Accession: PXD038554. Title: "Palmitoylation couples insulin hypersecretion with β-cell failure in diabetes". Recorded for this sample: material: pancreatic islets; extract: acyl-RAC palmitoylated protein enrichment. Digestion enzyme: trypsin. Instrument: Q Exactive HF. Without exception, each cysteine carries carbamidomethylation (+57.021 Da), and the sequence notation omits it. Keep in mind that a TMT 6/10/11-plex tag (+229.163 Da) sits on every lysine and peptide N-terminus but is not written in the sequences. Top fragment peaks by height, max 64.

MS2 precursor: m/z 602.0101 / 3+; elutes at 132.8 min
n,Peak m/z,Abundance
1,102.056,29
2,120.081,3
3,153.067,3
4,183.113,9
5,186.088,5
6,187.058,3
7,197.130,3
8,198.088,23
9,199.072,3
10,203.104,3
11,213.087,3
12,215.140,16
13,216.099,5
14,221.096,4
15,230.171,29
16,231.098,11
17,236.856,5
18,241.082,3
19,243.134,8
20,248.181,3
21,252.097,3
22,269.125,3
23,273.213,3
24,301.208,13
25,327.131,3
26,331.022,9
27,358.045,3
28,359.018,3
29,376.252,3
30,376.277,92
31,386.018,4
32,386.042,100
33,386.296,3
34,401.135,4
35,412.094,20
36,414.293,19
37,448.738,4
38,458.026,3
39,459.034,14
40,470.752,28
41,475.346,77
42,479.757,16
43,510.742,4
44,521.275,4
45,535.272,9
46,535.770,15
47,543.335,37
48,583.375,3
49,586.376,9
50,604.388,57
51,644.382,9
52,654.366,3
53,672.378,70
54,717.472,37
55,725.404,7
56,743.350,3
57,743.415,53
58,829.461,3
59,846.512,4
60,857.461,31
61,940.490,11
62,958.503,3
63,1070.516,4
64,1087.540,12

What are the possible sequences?
ALEEANTELEVK 99%

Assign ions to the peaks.
376.277 is y1 | 475.346 is y2 | 604.388 is y3 | 717.472 is y4 | 846.512 is y5 | 301.208 is b1 | 414.293 is b2 | 543.335 is b3 | 672.378 is b4 | 743.415 is b5 | 857.461 is b6 | 958.503 is b7 | 1087.540 is b8 | 586.376 is y3-H2O | 654.366 is b4-H2O | 725.404 is b5-H2O | 940.490 is b7-H2O | 1070.516 is b8-NH3 | 273.213 is a1 | 386.296 is a2 | 644.382 is a4 | 829.461 is a6 | 186.088 is AN internal | 198.088 is NT-H2O internal | 203.104 is TE-CO internal | 213.087 is TE-H2O internal | 215.140 is LE-CO internal | 216.099 is NT internal | 231.098 is TE internal | 243.134 is LE internal | 102.056 is Imm-E | 230.171 is cleaved tag

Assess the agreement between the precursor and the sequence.
The error is +3.0 ppm relative to the theoretical m/z of 602.0083.